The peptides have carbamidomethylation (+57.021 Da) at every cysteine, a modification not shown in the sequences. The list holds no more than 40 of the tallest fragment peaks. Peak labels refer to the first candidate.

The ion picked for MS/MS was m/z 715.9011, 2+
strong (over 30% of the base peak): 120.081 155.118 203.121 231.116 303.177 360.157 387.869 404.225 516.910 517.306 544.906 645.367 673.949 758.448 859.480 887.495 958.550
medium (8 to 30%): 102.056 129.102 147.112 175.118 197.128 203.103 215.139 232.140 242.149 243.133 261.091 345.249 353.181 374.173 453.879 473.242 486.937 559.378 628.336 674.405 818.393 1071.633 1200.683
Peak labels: immonium E 102.056, y_1-H2O 129.102, y_1 147.112, a_2 203.121, b_2 231.116, y_3 345.249, b_3 360.157, int. MEI 374.173, b_4 473.242, y_5 559.378, y_6 674.405, y_8 859.480, y_9 958.550, y_10 1071.633, y_11 1200.683
Proposed peptide: VMEIVNADTIVVK
Conf.: 99%
Formula: C63H111N15O20S; Precursor mass error: +1.8 ppm; Matched intensity: 33%; Bonds covered: 8 of 12; Neutral mass: 1429.788 Da; Order not shown by the fragments: V1-M2, N6-A7, T9-I10

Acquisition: Organism(s): Trichoplax sp. H2. Sample conditions: material: whole animals. The protease used was trypsin. These are HCD spectra acquired on Q Exactive.